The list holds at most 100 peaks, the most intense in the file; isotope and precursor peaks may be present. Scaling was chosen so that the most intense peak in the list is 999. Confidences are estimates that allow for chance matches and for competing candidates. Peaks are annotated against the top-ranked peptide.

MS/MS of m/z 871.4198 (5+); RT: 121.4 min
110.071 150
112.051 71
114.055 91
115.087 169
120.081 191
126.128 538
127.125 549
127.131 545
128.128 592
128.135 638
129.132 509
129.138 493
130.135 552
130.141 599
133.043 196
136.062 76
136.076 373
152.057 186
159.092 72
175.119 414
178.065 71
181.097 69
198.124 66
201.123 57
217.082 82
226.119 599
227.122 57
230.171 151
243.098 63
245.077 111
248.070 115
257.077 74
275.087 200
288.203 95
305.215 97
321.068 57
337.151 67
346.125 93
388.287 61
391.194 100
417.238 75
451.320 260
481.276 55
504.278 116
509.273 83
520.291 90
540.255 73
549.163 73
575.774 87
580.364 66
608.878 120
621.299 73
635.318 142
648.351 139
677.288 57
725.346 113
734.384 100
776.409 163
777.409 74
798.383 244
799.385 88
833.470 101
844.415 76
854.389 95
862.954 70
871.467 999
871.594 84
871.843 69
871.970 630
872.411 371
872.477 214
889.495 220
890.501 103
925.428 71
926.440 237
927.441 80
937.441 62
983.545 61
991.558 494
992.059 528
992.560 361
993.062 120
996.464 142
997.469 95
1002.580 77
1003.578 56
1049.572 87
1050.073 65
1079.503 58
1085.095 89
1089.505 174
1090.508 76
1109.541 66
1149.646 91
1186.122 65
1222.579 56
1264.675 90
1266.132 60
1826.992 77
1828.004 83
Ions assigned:
y1+: 175.12
y2+: 288.20
y4+: 520.29
y5+: 648.35
y6+: 776.41
y7+: 889.50
y8+: 1002.58
y9+: 1149.65
y10+: 1264.68
y14++: 991.56
y21+++: 926.44
b1+: 114.06
b2+: 243.10
internal-TDE: 346.13
internal-PPSGGL: 509.27
internal-PSTK[+304.2071]D: 833.47
F immonium: 120.08
C(cam) immonium: 133.04
cleaved tag: 305.22
reporter: 126.13
reporter: 127.13
reporter: 127.13
reporter: 128.13
reporter: 128.14
reporter: 129.13
reporter: 129.14
reporter: 130.14
reporter: 130.14
y6+ iso1: 777.41
y7+ iso1: 890.50
y14++ iso1: 992.06
y14++ iso2: 992.56
y14++ iso3: 993.06
y8+ iso1: 1003.58
Best candidate: [+42.0106]-AEPQPPSGGLTDEAALSC[+57.0215]C[+57.0215]SDADPSTK[+304.2071]DFLLQQTMLR, probability 90%
Elemental formula: C177[13C]7H295N47[15N]2O66S3
Monoisotopic mass: 4352.0571 Da
Intensity explained: 51%
Bond coverage: 13 of 36
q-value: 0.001
Protein: Lactoylglutathione lyase (GLO1, Q04760)

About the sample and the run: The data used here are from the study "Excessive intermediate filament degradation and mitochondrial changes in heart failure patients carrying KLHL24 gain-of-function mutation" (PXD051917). In terms of species, the sample is from Homo sapiens. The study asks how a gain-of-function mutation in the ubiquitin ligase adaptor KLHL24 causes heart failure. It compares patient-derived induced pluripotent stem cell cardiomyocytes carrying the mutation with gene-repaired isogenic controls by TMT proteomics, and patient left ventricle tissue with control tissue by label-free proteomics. The sample was digested using trypsin. Setup: Orbitrap Exploris 480, HCD.